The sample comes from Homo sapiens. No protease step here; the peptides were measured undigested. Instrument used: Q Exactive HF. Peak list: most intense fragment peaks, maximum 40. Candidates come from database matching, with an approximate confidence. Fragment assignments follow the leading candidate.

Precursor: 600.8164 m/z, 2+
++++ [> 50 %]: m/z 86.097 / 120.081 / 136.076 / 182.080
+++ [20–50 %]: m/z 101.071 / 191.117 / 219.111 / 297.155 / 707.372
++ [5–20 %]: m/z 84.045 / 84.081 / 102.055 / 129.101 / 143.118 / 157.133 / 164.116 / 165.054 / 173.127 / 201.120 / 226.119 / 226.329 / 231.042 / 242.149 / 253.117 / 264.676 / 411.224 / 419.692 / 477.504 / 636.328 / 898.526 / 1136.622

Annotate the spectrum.
182.080 (y1+), 253.117 (y2+), 226.119 (b2+), 297.155 (b3+), 636.328 (b6+), 707.372 (b7+), 242.149 (internal IQ), 411.224 (internal APLE), 84.045 (imm(E-H2O)), 86.097 (imm(L/I)), 101.071 (imm(Q)), 102.055 (imm(E)), 136.076 (imm(Y))

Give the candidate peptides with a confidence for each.
PQAPLEAIQAY 99%